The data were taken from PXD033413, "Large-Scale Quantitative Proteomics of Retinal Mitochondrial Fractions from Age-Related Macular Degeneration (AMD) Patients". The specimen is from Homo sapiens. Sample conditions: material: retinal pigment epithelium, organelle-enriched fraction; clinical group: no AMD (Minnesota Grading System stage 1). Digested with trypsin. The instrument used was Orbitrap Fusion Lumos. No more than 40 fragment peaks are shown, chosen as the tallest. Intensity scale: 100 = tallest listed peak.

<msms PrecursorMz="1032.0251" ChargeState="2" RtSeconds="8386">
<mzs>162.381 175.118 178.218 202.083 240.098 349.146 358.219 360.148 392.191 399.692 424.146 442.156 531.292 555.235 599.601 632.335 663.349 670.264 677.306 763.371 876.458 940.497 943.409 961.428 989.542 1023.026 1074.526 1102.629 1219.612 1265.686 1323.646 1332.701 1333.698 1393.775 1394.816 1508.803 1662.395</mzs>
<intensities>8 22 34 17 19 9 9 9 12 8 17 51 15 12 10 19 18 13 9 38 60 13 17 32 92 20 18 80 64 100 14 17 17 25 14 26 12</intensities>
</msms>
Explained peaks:
* 175.118 = y1
* 240.098 = b2
* 424.146 = b4-H2O
* 442.156 = b4
* 531.292 = y4
* 555.235 = b5
* 632.335 = y5
* 670.264 = b6
* 763.371 = y6
* 876.458 = y7
* 943.409 = b8-H2O
* 961.428 = b8
* 989.542 = y8
* 1023.026 = precursor-H2O++
* 1074.526 = b9
* 1102.629 = y9
* 1265.686 = y10
* 1393.775 = y11
* 1508.803 = y12
Best hit: (pyro)-QQSDLDKYIILMTLQDR, probability 99%
Molecular formula: C90H147N23O30S | Calculated monoisotopic mass: 2062.0405 Da | Intensity explained: 70% | Bonds covered: 12 of 16 | Protein match: NADP-dependent malic enzyme, mitochondrial (ME3, Q16798) | Taxon: Homo sapiens | Precursor neutral mass: 2062.036 Da